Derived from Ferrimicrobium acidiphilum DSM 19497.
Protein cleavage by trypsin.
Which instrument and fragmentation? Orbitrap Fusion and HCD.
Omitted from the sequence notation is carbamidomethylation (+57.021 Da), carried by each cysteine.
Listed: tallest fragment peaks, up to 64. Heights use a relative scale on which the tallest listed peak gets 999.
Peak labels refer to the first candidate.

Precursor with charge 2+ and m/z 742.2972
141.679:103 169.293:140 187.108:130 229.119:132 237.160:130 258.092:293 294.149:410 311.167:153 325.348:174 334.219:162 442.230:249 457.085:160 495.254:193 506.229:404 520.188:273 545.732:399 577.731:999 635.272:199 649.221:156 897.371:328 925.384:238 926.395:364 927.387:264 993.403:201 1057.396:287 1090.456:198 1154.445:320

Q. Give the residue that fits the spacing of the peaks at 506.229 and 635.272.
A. Peak-to-peak difference 129.043; matches glutamate (E), residue mass 129.043.

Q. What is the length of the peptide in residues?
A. 12 residues long.

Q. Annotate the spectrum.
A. 294.15 (y2); 506.23 (y4); 635.27 (y5); 897.37 (y7); 1057.40 (y8); 1154.45 (y9); 577.73 (y9++); 442.23 (y4-CH4SO); 993.40 (y8-CH4SO); 1090.46 (y9-CH4SO); 545.73 (y9-CH4SO++); 258.09 (PC internal); 520.19 (PCFD internal)

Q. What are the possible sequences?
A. (pyro)-QAFPCFDEPDM(ox)K (firm)

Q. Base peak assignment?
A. Ion y9++ is the peak at m/z 577.731: the last 9 residues (PCFDEPDMK), charge 2+.

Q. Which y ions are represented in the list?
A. y2, y4, y5, y7, y8 and y9.

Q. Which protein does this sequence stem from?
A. Aminopeptidase (pepN, A0A0D8FXE1), residues 136 to 147.

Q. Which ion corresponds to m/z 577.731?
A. The ion y9++ gives the peak at m/z 577.731; it corresponds to the last 9 residues (PCFDEPDMK), charge 2+.